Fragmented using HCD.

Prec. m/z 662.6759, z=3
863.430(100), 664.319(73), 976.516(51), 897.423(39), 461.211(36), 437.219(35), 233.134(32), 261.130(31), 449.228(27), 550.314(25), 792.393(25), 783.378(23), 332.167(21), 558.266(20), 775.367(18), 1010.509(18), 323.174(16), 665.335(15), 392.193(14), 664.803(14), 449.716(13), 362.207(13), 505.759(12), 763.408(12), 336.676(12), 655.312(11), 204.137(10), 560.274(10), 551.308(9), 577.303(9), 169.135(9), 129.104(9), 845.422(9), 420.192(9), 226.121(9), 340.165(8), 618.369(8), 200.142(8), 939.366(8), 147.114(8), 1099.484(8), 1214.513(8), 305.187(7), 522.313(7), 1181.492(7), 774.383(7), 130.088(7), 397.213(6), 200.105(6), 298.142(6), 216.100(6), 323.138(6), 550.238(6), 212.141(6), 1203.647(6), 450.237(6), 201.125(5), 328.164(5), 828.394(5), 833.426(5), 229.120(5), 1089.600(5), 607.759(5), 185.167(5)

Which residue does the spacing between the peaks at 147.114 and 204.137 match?
Taking the difference yields 57.023, in agreement with glycine (G), residue mass 57.021.

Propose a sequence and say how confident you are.
1) M[Oxidation]LAEPPQNLIAQSQSGTGK (high, 99%)

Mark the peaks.
ion	m/z
y1-H2O	129.104
y1-NH3	130.088
y1	147.114
AQ internal	200.105
y2	204.137
QS internal	216.100
PQ internal	226.121
a2	233.134
b2	261.130
AEP internal	298.142
y3	305.187
PPQ internal	323.174
b3	332.167
PQN internal	340.165
y4	362.207
b4-CH4SO	397.213
PPQN internal	437.219
b4	461.211
b5	558.266
y6-NH3	560.274
y6	577.303
y15^2	763.408
y8-H2O	774.383
y8-NH3	775.367
b7	783.378
y8	792.393
b8-CH4SO	833.426
y9-H2O	845.422
y9	863.430
b8	897.423
y10	976.516
b9	1010.509
y11	1089.600
y12	1203.647